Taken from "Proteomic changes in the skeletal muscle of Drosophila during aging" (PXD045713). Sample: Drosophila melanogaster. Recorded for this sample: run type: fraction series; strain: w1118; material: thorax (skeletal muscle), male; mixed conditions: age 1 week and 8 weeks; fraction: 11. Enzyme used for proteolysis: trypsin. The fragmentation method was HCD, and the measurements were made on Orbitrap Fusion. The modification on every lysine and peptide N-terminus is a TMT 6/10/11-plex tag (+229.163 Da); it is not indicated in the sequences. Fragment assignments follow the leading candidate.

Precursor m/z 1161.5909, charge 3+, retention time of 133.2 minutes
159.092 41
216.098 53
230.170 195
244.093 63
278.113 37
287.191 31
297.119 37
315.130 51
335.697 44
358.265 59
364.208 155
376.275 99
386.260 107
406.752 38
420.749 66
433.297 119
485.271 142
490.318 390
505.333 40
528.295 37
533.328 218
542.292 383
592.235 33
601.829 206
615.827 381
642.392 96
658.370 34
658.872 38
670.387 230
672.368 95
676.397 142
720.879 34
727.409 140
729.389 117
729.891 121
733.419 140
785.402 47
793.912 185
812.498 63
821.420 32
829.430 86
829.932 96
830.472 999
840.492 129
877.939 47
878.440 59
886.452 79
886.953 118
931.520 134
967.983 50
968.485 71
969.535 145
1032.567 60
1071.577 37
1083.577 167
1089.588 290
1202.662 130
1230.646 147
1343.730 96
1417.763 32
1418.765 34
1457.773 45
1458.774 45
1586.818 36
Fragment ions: 830.47 (y6) | 490.32 (y3) | 542.29 (b8²⁺) | 615.83 (b9²⁺) | 1089.59 (y9) | 670.39 (b4) | 533.33 (b3) | 230.17 (whole tag) | 793.91 (b12²⁺) | 1083.58 (b8) | 364.21 (b5²⁺) | 1230.65 (b9) | 969.54 (b7) | 485.27 (b7²⁺) | 676.40 (y4) | 727.41 (b5) | 733.42 (y5) | 931.52 (y7) | 1202.66 (y10) | 840.49 (b6) | 729.89 (b11²⁺+i) | 433.30 (y2) | 886.95 (b14²⁺+i) | 729.39 (b11²⁺) | 386.26 (b2) | 376.28 (y1) | 829.93 (b13²⁺+i) | 1343.73 (b10) | 642.39 (a4) | 672.37 (b10²⁺) | 829.43 (b13²⁺) | 886.45 (b14²⁺) | 968.49 (b15²⁺+i) | 420.75 (b6²⁺) | 812.50 (a6) | 244.09 (internal EN) | 1032.57 (y8) | 878.44 (b14-NH3²⁺+i) | 358.27 (a2) | 216.10 (internal SQ) | 315.13 (internal NEA) | 967.98 (b15²⁺) | 785.40 (b12-NH3²⁺) | 877.94 (b14-NH3²⁺) | 1458.77 (b11+i) | 1457.77 (b11) | 335.70 (b4²⁺) | 159.09 (imm W) | 505.33 (a3) | 1071.58 (y9-H2O) | 278.11 (internal NY) | 297.12 (internal NEA-H2O) | 1586.82 (b12) | 720.88 (b11-NH3²⁺) | 1418.77 (y12+i) | 1417.76 (y12) | 287.19 (b1)
First choice: GVFHGLENFINEANYMSQIGTTPGWGGK (almost certain)
PTMs: only the fixed ones
Elemental formula: C152[13C]8H238N38[15N]2O45S
Mass error: +0.4 ppm
Matched intensity: 95%
Backbone bonds with an ion: 26 of 27
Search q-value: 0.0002
From protein: Glutamate dehydrogenase, mitochondrial (Gdh, P54385)
Protein positions: 266-293
Organism: Drosophila melanogaster